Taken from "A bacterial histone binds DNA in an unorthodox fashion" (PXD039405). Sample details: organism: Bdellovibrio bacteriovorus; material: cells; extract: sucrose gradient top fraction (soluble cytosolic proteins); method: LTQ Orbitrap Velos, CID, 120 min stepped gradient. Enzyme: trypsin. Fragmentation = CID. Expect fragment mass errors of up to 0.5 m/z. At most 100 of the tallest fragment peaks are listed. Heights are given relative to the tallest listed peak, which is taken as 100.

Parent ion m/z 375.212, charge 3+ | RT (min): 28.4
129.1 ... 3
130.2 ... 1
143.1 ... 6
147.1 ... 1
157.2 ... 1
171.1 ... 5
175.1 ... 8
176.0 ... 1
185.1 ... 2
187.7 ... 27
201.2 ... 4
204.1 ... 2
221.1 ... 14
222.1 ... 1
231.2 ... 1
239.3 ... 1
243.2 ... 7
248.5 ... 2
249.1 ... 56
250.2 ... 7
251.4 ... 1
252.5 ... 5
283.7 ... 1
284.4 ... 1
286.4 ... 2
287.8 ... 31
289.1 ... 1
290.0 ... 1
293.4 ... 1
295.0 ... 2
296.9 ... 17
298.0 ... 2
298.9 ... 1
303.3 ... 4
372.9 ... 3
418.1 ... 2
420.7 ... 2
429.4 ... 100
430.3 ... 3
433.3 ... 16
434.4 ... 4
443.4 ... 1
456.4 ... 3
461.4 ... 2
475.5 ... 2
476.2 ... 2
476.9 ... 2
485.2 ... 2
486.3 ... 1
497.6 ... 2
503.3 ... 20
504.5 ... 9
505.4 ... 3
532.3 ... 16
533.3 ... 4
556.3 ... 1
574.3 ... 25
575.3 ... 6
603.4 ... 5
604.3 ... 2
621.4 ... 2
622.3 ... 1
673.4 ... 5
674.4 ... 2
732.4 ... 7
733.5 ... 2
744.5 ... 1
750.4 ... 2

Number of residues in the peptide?
Residues: 10.

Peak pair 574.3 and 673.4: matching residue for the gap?
gap=99.1; residue=valine (V); residue mass=99.1

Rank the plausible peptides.
EHIAVAEAKR, 0.99

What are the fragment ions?
175.1 [y1]; 303.3 [y2]; 187.7 [y3²⁺]; 503.3 [y4]; 574.3 [y5]; 287.8 [y5²⁺]; 673.4 [y6]; 372.9 [y7²⁺]; 429.4 [y8²⁺]; 485.2 [y4-H2O]; 433.3 [b4-H2O]; 532.3 [b5-H2O]; 603.4 [b6-H2O]; 732.4 [b7-H2O]; 249.1 [b2-H2O or y7³⁺]; 434.4 [b4-H2O 13C]; 533.3 [b5-H2O 13C]; 575.3 [y5 13C]; 604.3 [b6-H2O 13C]; 674.4 [y6 13C]; 733.5 [b7-H2O 13C]

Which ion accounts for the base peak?
m/z 429.4 is labelled y8²⁺, which refers to the last 8 residues (IAVAEAKR), charge 2+.

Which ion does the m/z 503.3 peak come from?
Ion: y4. m/z: 503.3. Corresponds to the last 4 residues (EAKR), charge 1+.